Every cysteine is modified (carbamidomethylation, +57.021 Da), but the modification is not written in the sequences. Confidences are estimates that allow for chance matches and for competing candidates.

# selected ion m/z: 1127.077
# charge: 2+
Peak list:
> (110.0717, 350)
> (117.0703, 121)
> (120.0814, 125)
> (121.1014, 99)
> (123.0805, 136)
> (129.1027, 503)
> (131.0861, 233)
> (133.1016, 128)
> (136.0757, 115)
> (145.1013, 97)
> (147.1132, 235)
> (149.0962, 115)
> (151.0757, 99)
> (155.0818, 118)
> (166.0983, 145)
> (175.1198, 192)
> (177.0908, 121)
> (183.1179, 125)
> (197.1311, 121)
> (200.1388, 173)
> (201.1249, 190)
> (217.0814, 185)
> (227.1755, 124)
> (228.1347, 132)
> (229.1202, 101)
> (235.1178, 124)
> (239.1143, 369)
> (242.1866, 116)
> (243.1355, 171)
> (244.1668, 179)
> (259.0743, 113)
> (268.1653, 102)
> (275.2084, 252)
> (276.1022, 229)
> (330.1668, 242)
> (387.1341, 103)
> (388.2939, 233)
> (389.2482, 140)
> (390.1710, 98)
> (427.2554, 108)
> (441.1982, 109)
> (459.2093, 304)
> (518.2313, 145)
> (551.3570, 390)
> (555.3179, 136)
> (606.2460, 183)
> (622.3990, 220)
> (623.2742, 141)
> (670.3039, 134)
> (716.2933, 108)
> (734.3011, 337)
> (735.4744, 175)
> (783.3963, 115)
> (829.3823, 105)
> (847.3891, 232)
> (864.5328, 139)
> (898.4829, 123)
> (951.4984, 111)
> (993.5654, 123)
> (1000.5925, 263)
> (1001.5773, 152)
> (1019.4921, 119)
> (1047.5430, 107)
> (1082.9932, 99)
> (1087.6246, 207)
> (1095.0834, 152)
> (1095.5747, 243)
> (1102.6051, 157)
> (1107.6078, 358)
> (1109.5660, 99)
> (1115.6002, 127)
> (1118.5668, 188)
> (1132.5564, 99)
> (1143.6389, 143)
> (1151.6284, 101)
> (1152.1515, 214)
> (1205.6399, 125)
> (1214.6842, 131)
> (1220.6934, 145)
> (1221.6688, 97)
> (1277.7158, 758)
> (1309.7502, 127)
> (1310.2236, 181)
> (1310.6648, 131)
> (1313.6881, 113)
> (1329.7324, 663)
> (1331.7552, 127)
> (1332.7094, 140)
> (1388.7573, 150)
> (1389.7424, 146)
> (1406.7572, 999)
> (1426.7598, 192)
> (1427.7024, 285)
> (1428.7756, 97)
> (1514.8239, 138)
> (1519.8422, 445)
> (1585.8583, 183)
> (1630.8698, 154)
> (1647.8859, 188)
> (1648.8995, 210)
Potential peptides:
- TDLEM(+15.99)QIEGLNEELAYLKK | 99%
PTMs: oxidation on M5
Share of listed intensity explained: 44%
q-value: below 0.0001
Source protein: Keratin, type I cytoskeletal 15 (KRT15, P19012)
Position in protein: 224-242
Species: Homo sapiens
Observed mass: 2252.139 Da
Assigned peaks: 129.1027 y1-H2O, 136.0757 Imm-Y, 147.1132 y1, 217.0814 b2, 275.2084 y2, 330.1668 b3, 388.2939 y3, 390.1710 int(LEM(+15.99)), 441.1982 b4-H2O, 459.2093 b4, 518.2313 int(LEM(+15.99)Q), 551.3570 y4, 606.2460 b5, 622.3990 y5, 670.3039 b6-CH4SO, 716.2933 b6-H2O, 734.3011 b6, 735.4744 y6, 783.3963 b7-CH4SO, 829.3823 b7-H2O, 847.3891 b7, 993.5654 y8, 1107.6078 y9, 1118.5668 p-NH3 2+, 1220.6934 y10, 1277.7158 y11, 1388.7573 y12-H2O, 1389.7424 y12-NH3, 1406.7572 y12, 1519.8422 y13, 1630.8698 y14-NH3, 1647.8859 y14, 1648.8995 y14 iso1

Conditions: The biological source of the sample is Homo sapiens. The study asks how the expression level of the dominant keratin 14 R125P mutation, which causes epidermolysis bullosa simplex, reshapes the adhesome and matrisome. Integrin adhesion complexes were isolated from isogenic human keratinocyte lines expressing defined ratios of wild-type and mutant K14 and quantified by label-free spectral-count proteomics. Sample conditions: material: integrin adhesion complexes from keratinocytes; time: 72 h culture; extract: DTBP-crosslinked integrin adhesion complex isolation, in-gel trypsin digestion. Proteins were digested with trypsin. MS used: Q Exactive HF.